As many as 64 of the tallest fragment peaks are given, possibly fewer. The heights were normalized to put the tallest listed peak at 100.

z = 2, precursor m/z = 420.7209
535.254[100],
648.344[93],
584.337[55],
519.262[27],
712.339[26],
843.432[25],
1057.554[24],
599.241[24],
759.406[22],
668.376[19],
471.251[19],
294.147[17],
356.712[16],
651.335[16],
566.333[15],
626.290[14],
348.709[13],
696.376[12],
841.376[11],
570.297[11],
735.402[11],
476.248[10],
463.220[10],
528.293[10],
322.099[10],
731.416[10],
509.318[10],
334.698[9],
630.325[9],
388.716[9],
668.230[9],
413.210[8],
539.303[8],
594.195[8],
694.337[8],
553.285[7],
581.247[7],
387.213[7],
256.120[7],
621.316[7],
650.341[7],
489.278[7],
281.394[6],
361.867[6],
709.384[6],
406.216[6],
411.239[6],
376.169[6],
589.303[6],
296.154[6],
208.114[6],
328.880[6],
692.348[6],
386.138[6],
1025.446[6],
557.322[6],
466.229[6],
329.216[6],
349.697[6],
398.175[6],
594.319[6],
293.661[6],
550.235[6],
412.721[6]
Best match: KISM(ox)AM(ox)K (prob. 0.90)
Modifications: oxidation on M4 and oxidation on M6
Formula: C34H65N9O11S2
Calculated mass: 839.4245 Da
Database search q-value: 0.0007
Source protein: Small ribosomal subunit protein uS7 (rpsG, A5FMY4)
Residues: 98-104
Organism: Flavobacterium johnsoniae
Assigned peaks:
- y2, 294.147
- b3, 329.216
- parent-CH4SO^2+, 388.716
- b4, 476.248
- y5-CH4SO, 535.254
- y5-H2O, 581.247
- y5, 599.241
- b6-CH4SO, 630.325
- b6, 694.337
- y6, 712.339

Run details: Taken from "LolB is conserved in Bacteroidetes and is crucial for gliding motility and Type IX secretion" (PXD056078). The sample was sourced from Flavobacterium johnsoniae. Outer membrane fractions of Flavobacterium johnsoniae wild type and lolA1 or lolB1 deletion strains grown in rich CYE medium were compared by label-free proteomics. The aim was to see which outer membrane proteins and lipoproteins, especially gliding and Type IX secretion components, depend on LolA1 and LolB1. The proteins had been digested by trypsin. Source instrument: timsTOF Pro.